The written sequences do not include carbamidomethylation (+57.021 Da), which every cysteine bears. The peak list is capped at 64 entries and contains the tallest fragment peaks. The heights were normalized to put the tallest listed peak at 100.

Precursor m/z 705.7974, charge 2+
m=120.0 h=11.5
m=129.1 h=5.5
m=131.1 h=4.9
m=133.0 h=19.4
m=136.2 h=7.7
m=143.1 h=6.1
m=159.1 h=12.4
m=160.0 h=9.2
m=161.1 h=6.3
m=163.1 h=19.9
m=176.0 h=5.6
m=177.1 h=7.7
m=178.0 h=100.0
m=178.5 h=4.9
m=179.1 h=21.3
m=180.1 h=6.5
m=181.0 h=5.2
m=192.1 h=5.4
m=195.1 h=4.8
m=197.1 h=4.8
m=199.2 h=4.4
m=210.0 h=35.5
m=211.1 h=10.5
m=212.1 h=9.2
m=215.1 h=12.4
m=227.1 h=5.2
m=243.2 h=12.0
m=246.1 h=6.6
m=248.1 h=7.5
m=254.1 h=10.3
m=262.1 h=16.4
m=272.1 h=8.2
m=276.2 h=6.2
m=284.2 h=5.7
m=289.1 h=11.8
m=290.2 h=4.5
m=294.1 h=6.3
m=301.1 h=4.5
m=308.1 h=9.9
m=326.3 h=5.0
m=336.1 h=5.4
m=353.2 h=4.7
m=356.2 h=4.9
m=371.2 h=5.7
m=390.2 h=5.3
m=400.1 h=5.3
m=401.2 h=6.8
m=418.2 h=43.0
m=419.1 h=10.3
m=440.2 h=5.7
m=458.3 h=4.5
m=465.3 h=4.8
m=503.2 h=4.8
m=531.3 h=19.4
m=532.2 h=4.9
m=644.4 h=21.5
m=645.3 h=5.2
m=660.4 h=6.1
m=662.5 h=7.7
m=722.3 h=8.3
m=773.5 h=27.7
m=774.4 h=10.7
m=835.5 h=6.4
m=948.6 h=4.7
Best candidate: CQEILEVDCSAS (confidence 0.99)
Calculated mass: 1409.5803 Da; Error: -0.0 ppm; Share of listed intensity explained: 33%; Bond coverage: 6 of 11; Measured neutral mass: 1409.580 Da; Order not shown by the fragments: C1-Q2, V7-S10, A11-S12
Matched peaks:
a(1) 133.0
y(2)-H2O 159.1
y(2) 177.1
y(3)-H2O 246.1
b(2)-NH3 272.1
b(2) 289.1
a(3) 390.2
b(3)-H2O 400.1
b(3)-NH3 401.2
b(3) 418.2
b(3) M+1 419.1
a(4) 503.2
b(4) 531.3
b(4) M+1 532.2
b(5) 644.4
b(5) M+1 645.3
b(6) 773.5
b(6) M+1 774.4

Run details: The digestion used trypsin. The fragments were produced by HCD. Fragments were measured at unit resolution, so match them within 0.5 m/z.